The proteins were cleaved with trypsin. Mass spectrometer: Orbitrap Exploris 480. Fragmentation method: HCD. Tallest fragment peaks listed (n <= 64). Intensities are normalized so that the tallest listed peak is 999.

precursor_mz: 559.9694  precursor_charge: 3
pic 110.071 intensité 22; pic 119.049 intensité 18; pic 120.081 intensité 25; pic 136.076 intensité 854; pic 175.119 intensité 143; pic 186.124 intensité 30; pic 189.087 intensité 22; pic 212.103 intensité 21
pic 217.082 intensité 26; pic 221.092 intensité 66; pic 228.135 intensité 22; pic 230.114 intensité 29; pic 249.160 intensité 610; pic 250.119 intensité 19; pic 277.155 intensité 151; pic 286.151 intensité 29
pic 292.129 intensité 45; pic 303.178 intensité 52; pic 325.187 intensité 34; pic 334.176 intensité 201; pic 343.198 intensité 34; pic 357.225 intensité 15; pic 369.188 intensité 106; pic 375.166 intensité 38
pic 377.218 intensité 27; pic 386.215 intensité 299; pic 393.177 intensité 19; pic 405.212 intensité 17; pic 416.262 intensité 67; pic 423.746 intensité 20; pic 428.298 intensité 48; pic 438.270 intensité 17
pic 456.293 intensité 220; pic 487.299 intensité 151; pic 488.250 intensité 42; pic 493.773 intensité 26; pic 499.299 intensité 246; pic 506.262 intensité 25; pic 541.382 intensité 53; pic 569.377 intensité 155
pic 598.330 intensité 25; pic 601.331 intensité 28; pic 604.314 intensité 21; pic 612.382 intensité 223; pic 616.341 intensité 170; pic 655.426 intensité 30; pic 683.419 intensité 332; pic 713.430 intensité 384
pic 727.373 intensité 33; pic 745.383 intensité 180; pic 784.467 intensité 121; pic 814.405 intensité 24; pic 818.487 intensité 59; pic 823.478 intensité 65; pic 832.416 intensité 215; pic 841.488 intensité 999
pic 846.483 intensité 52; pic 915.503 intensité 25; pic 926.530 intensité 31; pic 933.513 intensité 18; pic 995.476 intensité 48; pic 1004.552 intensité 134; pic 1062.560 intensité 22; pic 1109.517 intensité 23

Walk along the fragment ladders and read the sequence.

The precursor at m/z 559.9694 with charge 3+ has a neutral mass of 1676.886 Da.

Here is the y series, read from the C-terminus and starting from water plus a proton (19.018):
y1 175.119: +156.101 = R
y2 303.178: +128.059 = Q
y3 416.262: +113.084 = L/I
y4 487.299: +71.037 = A
y5 616.341: +129.042 = E
y6 745.383: +129.042 = E
y7 832.416: +87.033 = S
y8 995.476: +163.060 = Y
y9 1109.517: +114.041 = N
The last y ion falls 568.38 short of MH+, which corresponds to a gap, not read here

b ladder (N-terminus first), start = proton (1.007):
b ion 357.225: +356.218 = a gap, not read here
b ion 456.293: +99.068 = V
b ion 569.377: +113.084 = L/I
b ion 683.419: +114.042 = N
b ion 846.483: +163.064 = Y
b ion 933.513: +87.030 = S
b ion 1062.560: +129.047 = E

These singly charged ions give only part of the sequence: [356.218]VLNYSEEALQR. L stands for leucine or isoleucine, which have the same mass.

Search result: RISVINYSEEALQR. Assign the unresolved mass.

356.218: RIS, 356.217 by calculation
Its calculated mass is 1676.885 Da, and the precursor gives 1676.886.

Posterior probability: 0.99
Marked peaks: 136.076 -> imm Y, 175.119 -> y1, 286.151 -> y2-NH3, 303.178 -> y2, 357.225 -> b3, 416.262 -> y3, 423.746 -> b7^2+, 428.298 -> a4, 456.293 -> b4, 487.299 -> y4, 541.382 -> a5, 569.377 -> b5, 598.330 -> y5-H2O, 616.341 -> y5, 655.426 -> a6, 683.419 -> b6, 727.373 -> y6-H2O, 745.383 -> y6, 814.405 -> y7-H2O, 818.487 -> a7, 832.416 -> y7, 846.483 -> b7, 915.503 -> b8-H2O, 933.513 -> b8, 995.476 -> y8, 1062.560 -> b9, 1109.517 -> y9
Probably co-isolated: LYGATIIPNR, charge 2, m/z 559.32; its peaks: 277.155 -> b2, 334.176 -> b3, 386.215 -> y3, 405.212 -> b4, 499.299 -> y4, 506.262 -> b5, 612.382 -> y5, 713.430 -> y6, 784.467 -> y7, 841.488 -> y8, 1004.552 -> y9